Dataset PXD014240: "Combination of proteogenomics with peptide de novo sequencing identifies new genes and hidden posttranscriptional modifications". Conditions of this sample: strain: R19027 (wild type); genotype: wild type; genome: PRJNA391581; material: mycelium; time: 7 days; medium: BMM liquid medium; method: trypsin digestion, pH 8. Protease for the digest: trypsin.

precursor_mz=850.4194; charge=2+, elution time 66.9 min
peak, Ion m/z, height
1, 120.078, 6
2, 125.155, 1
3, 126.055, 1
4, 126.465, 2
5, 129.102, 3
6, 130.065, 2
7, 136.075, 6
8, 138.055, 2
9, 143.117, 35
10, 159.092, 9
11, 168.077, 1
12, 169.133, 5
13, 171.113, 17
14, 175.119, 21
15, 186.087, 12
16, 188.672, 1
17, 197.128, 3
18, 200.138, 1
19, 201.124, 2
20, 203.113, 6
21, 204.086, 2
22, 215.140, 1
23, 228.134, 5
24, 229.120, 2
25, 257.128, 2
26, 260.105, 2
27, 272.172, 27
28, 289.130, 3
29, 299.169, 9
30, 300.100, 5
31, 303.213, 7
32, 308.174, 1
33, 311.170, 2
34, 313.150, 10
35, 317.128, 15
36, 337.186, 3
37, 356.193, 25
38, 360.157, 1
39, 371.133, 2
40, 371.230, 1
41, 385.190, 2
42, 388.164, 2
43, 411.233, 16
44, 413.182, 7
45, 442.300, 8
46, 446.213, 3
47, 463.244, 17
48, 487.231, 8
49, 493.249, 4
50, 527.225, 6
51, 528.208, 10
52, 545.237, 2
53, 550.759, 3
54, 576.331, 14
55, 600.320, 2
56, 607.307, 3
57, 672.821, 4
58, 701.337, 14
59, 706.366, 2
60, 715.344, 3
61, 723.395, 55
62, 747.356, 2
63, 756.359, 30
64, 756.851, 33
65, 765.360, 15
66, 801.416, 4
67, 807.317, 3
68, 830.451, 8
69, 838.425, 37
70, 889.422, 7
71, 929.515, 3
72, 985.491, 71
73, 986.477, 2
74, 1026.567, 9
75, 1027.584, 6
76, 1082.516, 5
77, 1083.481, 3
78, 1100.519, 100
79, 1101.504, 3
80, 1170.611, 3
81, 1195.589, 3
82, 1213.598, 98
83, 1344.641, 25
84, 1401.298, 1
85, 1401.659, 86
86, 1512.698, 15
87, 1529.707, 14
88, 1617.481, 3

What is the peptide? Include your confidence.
{"AVQGMLDFDFIC(cam)KR": "99%"}

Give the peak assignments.
120.078 [immonium F] | 143.117 [a2] | 171.113 [b2] | 175.119 [y1] | 186.087 [internal QG] | 200.138 [internal VQ-CO] | 228.134 [internal VQ] | 289.130 [internal C(cam)K] | 299.169 [b3] | 303.213 [y2] | 317.128 [internal QGM] | 356.193 [b4] | 360.157 [internal MLD] | 446.213 [y3-NH3] | 463.244 [y3] | 487.231 [b5] | 493.249 [y7²⁺] | 550.759 [y8²⁺] | 576.331 [y4] | 600.320 [b6] | 607.307 [y9²⁺] | 672.821 [y10²⁺] | 701.337 [y11²⁺] | 706.366 [y5-NH3] | 715.344 [b7] | 723.395 [y5] | 756.359 [y12-H2O²⁺] | 756.851 [y12-NH3²⁺] | 765.360 [y12²⁺] | 838.425 [y6] | 985.491 [y7] | 1082.516 [y8-H2O] | 1083.481 [y8-NH3] | 1100.519 [y8] | 1195.589 [y9-H2O] | 1213.598 [y9] | 1344.641 [y10] | 1401.659 [y11] | 1512.698 [y12-NH3] | 1529.707 [y12]